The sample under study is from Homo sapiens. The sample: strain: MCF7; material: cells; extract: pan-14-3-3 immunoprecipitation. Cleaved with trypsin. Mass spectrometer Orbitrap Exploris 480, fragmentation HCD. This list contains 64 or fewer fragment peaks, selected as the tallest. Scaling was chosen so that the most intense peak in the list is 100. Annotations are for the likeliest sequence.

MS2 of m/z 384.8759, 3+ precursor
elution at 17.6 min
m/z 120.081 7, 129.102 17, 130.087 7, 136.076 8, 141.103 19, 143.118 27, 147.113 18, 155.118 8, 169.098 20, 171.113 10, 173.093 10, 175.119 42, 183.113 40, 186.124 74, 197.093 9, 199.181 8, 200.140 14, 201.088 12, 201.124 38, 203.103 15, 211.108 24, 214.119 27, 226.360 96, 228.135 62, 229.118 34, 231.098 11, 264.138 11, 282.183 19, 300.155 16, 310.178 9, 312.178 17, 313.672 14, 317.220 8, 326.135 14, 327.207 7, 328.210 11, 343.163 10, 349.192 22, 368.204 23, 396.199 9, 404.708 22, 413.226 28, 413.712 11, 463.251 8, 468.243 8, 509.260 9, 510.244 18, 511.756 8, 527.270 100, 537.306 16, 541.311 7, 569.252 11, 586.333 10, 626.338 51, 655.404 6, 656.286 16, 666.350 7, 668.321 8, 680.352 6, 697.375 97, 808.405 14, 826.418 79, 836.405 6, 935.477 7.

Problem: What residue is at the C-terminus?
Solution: That is arginine (R).

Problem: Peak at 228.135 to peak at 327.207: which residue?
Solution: Gap of 99.072 observed, consistent with residue mass 99.068 for valine (V).

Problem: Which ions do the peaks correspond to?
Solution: 143.118 int AV-28, 171.113 int AV, 173.093 int EA-28, 175.119 y1, 186.124 int NV-28, 200.140 a2, 201.088 int EA, 201.124 int VE-28, 211.108 b2-17, 214.119 int NV, 228.135 b2, 229.118 int VE, 264.138 y4^2+, 300.155 int VEA, 310.178 b3-17, 312.178 y2, 313.672 y5^2+, 327.207 b3, 343.163 int NVE, 349.192 y6^2+, 396.199 y3-17, 404.708 y7-18^2+, 413.226 y3, 413.712 y7^2+, 463.251 y8^2+, 509.260 y4-18, 510.244 y4-17, 511.756 y9-17^2+, 527.270 y4, 680.352 y6-17, 697.375 y6, 808.405 y7-18, 826.418 y7

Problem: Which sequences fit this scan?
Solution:
#1 LNVEAVNTHR	99%

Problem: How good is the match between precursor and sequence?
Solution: The m/z should be 384.8755 in theory, so the error is +1.0 ppm.

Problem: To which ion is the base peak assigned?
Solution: What appears at m/z 527.270 is y4, namely the last 4 residues (NTHR), charge 1+.

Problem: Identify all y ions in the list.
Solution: y1, y2, y3, y4, y5, y6, y7 and y8.